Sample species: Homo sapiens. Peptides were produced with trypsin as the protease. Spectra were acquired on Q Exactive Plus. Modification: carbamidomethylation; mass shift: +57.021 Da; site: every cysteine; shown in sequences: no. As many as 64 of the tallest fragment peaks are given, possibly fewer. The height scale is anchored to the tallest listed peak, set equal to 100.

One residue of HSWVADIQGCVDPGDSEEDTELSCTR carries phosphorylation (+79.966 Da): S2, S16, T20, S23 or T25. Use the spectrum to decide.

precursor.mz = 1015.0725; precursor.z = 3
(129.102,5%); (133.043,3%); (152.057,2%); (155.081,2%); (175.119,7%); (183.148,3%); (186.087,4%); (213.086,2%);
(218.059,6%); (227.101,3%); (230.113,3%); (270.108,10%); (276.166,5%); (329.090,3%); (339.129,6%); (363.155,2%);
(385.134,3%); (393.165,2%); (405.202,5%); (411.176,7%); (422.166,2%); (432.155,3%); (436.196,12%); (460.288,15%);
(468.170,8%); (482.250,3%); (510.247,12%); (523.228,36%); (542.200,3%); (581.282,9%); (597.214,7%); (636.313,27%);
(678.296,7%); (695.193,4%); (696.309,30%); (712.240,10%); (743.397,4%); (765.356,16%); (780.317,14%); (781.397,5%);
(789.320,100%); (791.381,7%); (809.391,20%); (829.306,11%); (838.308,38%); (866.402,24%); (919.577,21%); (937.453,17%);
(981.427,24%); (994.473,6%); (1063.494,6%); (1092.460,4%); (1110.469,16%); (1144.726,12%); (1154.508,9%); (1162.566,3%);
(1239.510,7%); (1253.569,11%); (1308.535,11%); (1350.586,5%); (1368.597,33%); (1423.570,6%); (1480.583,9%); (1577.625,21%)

The evidence from y7 at 866.402, y8 at 981.427 and y9 at 1110.469 fits S16 and not T20. For y4 at 523.228, y5 at 636.313 and y7 at 866.402, S16 gives a match and placement on S23 gives none. The signal assigned to y4 at 523.228, y5 at 636.313 and y7 at 866.402 is compatible with S16 and not with T25. Localized to S16: HSWVADIQGCVDPGDS(+79.97)EEDTELSCTR.

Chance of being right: 99%
Assigned peaks:
| m/z | ion |
|---|---|
| 175.119 | y1 |
| 276.166 | y2 |
| 436.196 | y3 |
| 523.228 | y4 |
| 636.313 | y5 |
| 765.356 | y6 |
| 866.402 | y7 |
| 981.427 | y8 |
| 1110.469 | y9 |
| 1239.510 | y10 |
| 838.308 | y14^2+ |
| 411.176 | b3 |
| 510.247 | b4 |
| 581.282 | b5 |
| 696.309 | b6 |
| 809.391 | b7 |
| 405.202 | b7^2+ |
| 937.453 | b8 |
| 994.473 | b9 |
| 1154.508 | b10 |
| 1253.569 | b11 |
| 1368.597 | b12 |
| 1092.460 | y9-H2O |
| 1308.535 | y11-H3PO4 |
| 1423.570 | y12-H3PO4 |
| 1480.583 | y13-H3PO4 |
| 1577.625 | y14-H3PO4 |
| 789.320 | y14-H3PO4^2+ |
| 829.306 | y14-H2O^2+ |
| 393.165 | b3-H2O |
| 678.296 | b6-H2O |
| 791.381 | b7-H2O |
| 1350.586 | b12-H2O |
| 482.250 | a4 |
| 781.397 | a7 |
| 155.081 | internal PG |
| 186.087 | internal QG |
| 213.086 | internal DP |
| 218.059 | internal GC |
| 270.108 | internal DPG |
| 385.134 | internal DPGD |
| 432.155 | internal GCVD |
| 695.193 | internal PGDS(+79.97)EE |
| 133.043 | imm C(cam) |